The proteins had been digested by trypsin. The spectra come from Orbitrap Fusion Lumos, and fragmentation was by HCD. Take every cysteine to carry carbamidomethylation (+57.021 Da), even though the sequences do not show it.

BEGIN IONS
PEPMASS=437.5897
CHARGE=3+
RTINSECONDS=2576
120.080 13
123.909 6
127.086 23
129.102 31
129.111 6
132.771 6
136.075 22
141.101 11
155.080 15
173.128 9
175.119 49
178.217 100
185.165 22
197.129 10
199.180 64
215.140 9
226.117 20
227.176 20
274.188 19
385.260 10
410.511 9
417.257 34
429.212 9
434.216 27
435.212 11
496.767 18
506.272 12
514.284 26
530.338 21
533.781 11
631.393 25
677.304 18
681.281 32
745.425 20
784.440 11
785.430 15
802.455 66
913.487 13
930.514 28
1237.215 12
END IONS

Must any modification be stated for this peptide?
Yes, list a diglycine remnant of ubiquitin on K10.

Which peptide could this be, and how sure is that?
ILGPQGNTIK(gg)R (high, 99%)

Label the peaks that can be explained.
m/z 802.455: y6
m/z 199.180: a2
m/z 175.119: y1
m/z 417.257: y2
m/z 930.514: y7
m/z 514.284: y8++
m/z 631.393: y4
m/z 127.086: int GP-CO
m/z 530.338: y3
m/z 226.117: int PQ
m/z 745.425: y5
m/z 227.176: b2
m/z 155.080: int GP
m/z 785.430: y6-NH3
m/z 913.487: y7-NH3
m/z 784.440: y6-H2O
m/z 533.781: y9-H2O++
m/z 197.129: int TI-H2O
m/z 215.140: int TI

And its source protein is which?
KH domain-containing, RNA-binding, signal transduction-associated protein 1 (KHDRBS1, Q07666), residues 176 to 186.

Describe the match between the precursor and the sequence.
By calculation the m/z is 437.5895, which means an error of +0.5 ppm.